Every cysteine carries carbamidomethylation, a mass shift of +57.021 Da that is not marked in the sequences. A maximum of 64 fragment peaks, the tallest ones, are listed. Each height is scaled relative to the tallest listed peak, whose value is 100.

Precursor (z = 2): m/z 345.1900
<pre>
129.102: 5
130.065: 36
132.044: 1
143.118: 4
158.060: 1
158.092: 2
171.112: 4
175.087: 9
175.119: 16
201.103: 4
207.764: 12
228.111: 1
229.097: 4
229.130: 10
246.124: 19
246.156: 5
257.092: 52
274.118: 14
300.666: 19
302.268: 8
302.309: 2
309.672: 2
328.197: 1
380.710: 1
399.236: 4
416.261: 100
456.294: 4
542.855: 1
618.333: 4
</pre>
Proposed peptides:
  MAAGLAR: 60%
  another sequence or form: 40%
Observed mass: 688.365 Da
Fragment matches: 416.26: y4 | 246.12: a3 | 175.12: y1 | 274.12: b3 | 229.13: y2-NH3 | 175.09: a2 | 246.16: y2 | 399.24: y4-NH3 | 171.11: int(GL) | 143.12: int(GL-CO) | 158.09: y1-NH3

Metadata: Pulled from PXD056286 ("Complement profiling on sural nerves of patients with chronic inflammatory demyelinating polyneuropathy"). Origin (species): Homo sapiens. The sample: material: sural nerve. enzyme=trypsin. The fragmentation method was HCD, and the measurements were made on Q Exactive HF.